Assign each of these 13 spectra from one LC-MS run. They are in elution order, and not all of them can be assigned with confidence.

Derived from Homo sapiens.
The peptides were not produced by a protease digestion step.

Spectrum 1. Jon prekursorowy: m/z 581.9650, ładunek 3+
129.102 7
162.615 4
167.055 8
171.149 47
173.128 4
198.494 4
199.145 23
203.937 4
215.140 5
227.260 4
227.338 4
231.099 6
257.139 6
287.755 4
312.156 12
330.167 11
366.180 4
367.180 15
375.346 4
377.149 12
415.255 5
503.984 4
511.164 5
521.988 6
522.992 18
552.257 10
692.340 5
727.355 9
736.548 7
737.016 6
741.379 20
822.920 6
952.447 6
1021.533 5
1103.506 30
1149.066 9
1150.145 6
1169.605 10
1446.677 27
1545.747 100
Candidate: VVVTEIPKEEKDPGM(ox)G
Assignment confidence: 90%
Modifications: oxidation on M15; Calculated mass: 1742.8761 Da; Explained intensity: 59%; Cleavages seen: 5 of 15; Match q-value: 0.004; Precursor neutral mass: 1742.873 Da
Annotated peaks:
171.149 a2
199.145 b2
231.099 int TE
312.156 int VTE-H2O
330.167 int VTE
377.149 y4
552.257 y10++
822.920 y15++
1103.506 y10
1446.677 y13
1545.747 y14

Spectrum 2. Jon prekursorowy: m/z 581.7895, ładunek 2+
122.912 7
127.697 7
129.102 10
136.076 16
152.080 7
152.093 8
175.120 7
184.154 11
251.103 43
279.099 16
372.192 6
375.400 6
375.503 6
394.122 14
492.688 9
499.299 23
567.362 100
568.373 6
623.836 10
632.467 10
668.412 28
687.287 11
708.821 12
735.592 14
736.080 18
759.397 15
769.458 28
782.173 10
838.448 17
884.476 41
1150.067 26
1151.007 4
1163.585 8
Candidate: DYDTTPPVVR
Assignment confidence: 95%
Modifications: none; Calculated mass: 1161.5666 Da; Explained intensity: 53%; Cleavages seen: 5 of 9; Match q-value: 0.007; Precursor neutral mass: 1161.564 Da
Annotated peaks:
136.076 Y immonium
175.120 y1
251.103 a2
279.099 b2
394.122 b3
567.362 y5
668.412 y6
769.458 y7
884.476 y8

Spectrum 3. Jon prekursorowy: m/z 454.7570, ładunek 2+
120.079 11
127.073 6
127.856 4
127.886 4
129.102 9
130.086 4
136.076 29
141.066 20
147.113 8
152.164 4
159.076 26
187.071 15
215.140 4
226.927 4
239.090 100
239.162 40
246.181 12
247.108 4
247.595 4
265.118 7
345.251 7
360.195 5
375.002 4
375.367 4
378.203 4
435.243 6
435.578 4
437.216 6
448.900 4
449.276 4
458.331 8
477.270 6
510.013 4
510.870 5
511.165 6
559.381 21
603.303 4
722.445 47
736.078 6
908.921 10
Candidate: GEYTLVVK
Assignment confidence: 99%
Modifications: none; Calculated mass: 907.5015 Da; Explained intensity: 42%; Cleavages seen: 6 of 7; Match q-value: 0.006; Precursor neutral mass: 907.499 Da
Annotated peaks:
129.102 y1-H2O
130.086 y1-NH3
136.076 Y immonium
147.113 y1
159.076 a2
187.071 b2
246.181 y2
345.251 y3
360.195 int YTL-H2O
378.203 int YTL
458.331 y4
477.270 int YTLV
559.381 y5
722.445 y6

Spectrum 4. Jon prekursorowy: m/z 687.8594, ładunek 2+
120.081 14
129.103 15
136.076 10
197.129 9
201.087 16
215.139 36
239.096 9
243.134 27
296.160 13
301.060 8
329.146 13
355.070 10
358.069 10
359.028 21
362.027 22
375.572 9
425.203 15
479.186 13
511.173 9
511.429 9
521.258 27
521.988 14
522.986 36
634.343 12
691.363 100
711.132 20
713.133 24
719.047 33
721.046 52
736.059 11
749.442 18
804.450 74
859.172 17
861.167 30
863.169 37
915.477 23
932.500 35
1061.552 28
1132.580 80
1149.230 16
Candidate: ELAEQLGLSTGEK
Assignment confidence: 99%
Modifications: none; Calculated mass: 1373.7038 Da; Explained intensity: 53%; Cleavages seen: 7 of 12; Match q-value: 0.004; Precursor neutral mass: 1373.704 Da
Annotated peaks:
129.103 y1-H2O
201.087 int AE
215.139 a2
243.134 b2
296.160 b3-H2O
329.146 int AEQ
425.203 b4-H2O
521.258 y5
634.343 y6
691.363 y7
804.450 y8
915.477 y9-NH3
932.500 y9
1061.552 y10
1132.580 y11

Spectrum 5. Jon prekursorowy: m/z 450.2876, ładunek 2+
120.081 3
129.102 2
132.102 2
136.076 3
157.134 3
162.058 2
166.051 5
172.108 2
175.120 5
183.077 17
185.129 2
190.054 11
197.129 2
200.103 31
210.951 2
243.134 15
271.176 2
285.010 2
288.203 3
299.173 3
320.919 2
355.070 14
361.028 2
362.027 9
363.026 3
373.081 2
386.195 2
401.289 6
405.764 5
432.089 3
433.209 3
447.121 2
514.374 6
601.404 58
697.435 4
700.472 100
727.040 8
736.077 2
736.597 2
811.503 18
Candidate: AQVSLLIR
Assignment confidence: 95%
Modifications: none; Calculated mass: 898.5600 Da; Explained intensity: 70%; Cleavages seen: 6 of 7; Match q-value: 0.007; Precursor neutral mass: 898.561 Da
Annotated peaks:
172.108 a2
175.120 y1
183.077 b2-NH3
200.103 b2
271.176 a3
288.203 y2
299.173 b3
401.289 y3
405.764 y7-H2O++
514.374 y4
601.404 y5
700.472 y6
811.503 y7-NH3

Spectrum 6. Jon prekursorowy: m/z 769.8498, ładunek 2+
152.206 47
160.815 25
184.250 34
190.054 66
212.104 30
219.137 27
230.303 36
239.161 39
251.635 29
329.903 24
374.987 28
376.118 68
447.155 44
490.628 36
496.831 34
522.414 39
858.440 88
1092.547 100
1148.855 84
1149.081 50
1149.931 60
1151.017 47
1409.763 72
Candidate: (ac)-M(ox)EGASFGAGRAGAALD
Assignment confidence: 90%
Modifications: acetylation on the N-terminus and oxidation on M1; Calculated mass: 1537.6831 Da; Explained intensity: 33%; Cleavages seen: 4 of 15; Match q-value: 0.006; Precursor neutral mass: 1537.685 Da
Annotated peaks:
190.054 b1
376.118 b3
447.155 b4
858.440 y10
1092.547 y12

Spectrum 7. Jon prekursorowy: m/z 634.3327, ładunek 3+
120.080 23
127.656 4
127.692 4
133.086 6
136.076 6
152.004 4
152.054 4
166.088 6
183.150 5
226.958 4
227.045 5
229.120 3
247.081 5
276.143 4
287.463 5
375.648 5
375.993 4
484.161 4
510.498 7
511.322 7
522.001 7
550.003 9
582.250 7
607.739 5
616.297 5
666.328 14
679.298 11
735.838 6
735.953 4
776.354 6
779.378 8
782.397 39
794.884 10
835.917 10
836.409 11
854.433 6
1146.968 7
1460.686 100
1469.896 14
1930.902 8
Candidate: M(ox)IRDHLPPPEEEPLVL
Assignment confidence: 90%
Modifications: oxidation on M1; Calculated mass: 1899.9764 Da; Explained intensity: 45%; Cleavages seen: 5 of 15; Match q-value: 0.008; Precursor neutral mass: 1899.976 Da
Annotated peaks:
666.328 b11++
679.298 int PPPEEE
779.378 b13++
782.397 b6
835.917 b14++
1460.686 b12

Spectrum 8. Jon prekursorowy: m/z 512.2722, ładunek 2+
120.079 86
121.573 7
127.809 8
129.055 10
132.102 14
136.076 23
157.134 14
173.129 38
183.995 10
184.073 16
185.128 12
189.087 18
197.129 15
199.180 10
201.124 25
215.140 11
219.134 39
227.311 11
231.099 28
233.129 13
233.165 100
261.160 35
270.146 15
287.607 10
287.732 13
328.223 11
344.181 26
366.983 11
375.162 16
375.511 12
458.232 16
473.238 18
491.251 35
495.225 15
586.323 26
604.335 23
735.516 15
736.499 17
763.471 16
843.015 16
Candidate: none found
Precursor neutral mass: 1022.530 Da

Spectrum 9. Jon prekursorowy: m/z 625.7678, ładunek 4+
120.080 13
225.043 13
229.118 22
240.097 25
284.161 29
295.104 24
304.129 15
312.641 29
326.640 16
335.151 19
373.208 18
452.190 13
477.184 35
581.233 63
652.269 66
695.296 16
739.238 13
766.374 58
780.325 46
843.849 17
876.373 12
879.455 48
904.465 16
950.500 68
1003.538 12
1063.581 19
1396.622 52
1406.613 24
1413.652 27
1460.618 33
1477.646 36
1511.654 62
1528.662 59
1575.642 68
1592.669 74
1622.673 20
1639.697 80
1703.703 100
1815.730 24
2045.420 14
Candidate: unidentified
Precursor neutral mass: 2499.042 Da

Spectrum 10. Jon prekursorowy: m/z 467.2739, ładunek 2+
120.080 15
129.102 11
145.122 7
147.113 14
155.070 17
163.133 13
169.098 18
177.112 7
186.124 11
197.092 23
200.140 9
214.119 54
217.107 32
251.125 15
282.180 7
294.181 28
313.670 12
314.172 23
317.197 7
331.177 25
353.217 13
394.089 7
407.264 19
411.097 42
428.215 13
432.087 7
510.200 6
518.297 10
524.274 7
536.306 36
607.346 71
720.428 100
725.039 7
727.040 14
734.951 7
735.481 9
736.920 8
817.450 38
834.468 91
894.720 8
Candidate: VNLAELFK
Assignment confidence: 99%
Modifications: none; Calculated mass: 932.5331 Da; Explained intensity: 65%; Cleavages seen: 7 of 7; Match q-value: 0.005; Precursor neutral mass: 932.533 Da
Annotated peaks:
120.080 F immonium
129.102 y1-H2O
147.113 y1
186.124 a2
197.092 b2-NH3
214.119 b2
294.181 y2
314.172 int LAE
407.264 y3
428.215 int NLAE
518.297 y4-H2O
536.306 y4
607.346 y5
720.428 y6
817.450 y7-NH3
834.468 y7

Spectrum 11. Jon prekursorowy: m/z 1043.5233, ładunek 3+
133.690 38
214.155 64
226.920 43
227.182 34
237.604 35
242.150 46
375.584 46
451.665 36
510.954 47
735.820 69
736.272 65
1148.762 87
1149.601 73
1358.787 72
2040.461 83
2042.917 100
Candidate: unknown
Precursor neutral mass: 3127.548 Da

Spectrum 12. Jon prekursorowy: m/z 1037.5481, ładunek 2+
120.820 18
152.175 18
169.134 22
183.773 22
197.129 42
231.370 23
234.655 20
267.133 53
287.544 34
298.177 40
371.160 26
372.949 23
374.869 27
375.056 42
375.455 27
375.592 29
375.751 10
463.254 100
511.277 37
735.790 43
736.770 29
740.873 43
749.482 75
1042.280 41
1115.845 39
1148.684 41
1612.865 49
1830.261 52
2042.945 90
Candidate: no peptide assigned
Precursor neutral mass: 2073.082 Da

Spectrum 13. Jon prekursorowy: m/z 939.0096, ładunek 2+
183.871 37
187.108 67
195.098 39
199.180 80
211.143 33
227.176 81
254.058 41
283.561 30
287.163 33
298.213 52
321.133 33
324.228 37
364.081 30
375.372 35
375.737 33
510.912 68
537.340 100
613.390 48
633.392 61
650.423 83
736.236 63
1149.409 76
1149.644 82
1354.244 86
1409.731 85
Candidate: unknown
Precursor neutral mass: 1876.005 Da